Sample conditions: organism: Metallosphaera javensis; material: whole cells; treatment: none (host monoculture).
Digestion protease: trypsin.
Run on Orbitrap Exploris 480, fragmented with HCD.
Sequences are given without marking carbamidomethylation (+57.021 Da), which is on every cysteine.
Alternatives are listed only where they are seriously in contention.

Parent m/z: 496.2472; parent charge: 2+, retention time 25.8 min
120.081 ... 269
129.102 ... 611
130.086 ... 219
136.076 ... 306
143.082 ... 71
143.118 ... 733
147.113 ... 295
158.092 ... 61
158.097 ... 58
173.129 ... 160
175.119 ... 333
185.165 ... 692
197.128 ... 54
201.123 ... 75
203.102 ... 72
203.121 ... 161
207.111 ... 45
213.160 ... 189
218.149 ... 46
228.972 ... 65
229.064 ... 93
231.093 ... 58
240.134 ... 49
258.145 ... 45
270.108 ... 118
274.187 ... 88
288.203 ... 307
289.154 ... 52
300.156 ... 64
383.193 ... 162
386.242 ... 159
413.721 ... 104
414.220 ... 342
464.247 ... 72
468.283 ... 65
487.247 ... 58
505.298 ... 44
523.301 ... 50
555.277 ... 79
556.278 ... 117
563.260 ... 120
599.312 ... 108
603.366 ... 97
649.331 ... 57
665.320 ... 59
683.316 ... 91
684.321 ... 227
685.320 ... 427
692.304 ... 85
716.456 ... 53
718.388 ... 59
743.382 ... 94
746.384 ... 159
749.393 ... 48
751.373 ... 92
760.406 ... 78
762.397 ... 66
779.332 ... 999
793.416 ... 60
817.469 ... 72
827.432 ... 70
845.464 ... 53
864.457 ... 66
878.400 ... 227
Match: IVSECDLR (prob. 99%)
Mods: only the fixed ones | Error: -0.6 ppm | Cleavages seen: 6 of 7 | Order not shown by the fragments: C5-D6
Labelled peaks: 175.119 (y1+); 288.203 (y2+); 563.260 (y4+); 692.304 (y5+); 779.332 (y6+); 878.400 (y7+); 213.160 (b2+); 158.092 (y1-NH3+); 185.165 (a2+); 487.247 (precursor-H2O++)